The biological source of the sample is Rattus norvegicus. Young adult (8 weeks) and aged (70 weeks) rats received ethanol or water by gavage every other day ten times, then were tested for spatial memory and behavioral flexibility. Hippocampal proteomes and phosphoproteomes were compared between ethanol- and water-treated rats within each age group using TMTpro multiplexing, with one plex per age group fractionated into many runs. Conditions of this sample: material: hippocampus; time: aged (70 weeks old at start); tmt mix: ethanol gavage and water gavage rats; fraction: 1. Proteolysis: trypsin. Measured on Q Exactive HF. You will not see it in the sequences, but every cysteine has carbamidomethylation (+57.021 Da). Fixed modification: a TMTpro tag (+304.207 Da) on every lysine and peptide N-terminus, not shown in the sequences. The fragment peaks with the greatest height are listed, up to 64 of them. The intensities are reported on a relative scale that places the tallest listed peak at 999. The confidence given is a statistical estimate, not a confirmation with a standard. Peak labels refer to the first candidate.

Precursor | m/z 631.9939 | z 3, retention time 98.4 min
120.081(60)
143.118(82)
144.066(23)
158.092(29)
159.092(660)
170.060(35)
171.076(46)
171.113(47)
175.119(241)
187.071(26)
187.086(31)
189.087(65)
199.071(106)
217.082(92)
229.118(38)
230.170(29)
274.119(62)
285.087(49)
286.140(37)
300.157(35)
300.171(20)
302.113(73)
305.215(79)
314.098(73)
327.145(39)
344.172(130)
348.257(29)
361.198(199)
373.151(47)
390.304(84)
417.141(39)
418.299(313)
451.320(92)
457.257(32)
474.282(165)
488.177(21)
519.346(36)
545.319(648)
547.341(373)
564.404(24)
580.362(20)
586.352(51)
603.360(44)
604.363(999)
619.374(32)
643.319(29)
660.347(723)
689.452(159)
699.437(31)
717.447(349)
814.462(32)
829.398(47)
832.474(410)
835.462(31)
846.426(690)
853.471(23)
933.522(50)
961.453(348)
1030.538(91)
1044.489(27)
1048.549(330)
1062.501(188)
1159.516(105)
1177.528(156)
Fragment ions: [(143.118, "int. GL-CO"), (158.092, "y1-NH3"), (159.092, "W immonium"), (171.113, "int. GL"), (175.119, "y1"), (187.071, "int. EG"), (189.087, "int. DT-CO"), (199.071, "int. DT-H2O"), (217.082, "int. DT"), (229.118, "int. LD"), (274.119, "int. DW-CO"), (286.140, "int. GLD"), (300.157, "int. EGL"), (300.171, "int. LW"), (302.113, "int. DW"), (305.215, "intact tag"), (344.172, "y2-NH3"), (361.198, "y2"), (373.151, "int. WDA"), (390.304, "a1"), (417.141, "int. DWD"), (418.299, "b1"), (457.257, "y3-NH3"), (474.282, "y3"), (488.177, "int. DWDA"), (519.346, "a2"), (545.319, "y4"), (547.341, "b2"), (586.352, "b3-H2O"), (604.363, "b3"), (643.319, "y5-NH3"), (660.347, "y5"), (689.452, "a4"), (699.437, "b4-H2O"), (717.447, "b4"), (814.462, "b5-H2O"), (829.398, "y6-NH3"), (832.474, "b5"), (846.426, "y6"), (933.522, "b6"), (961.453, "y7"), (1030.538, "b7-H2O"), (1044.489, "y8-H2O"), (1048.549, "b7"), (1062.501, "y8"), (1159.516, "y9-H2O"), (1177.528, "y9")]
Best candidate: LEGLDTDWDALWR (99%)
PTMs: only the fixed ones
Measured neutral mass: 1892.960 Da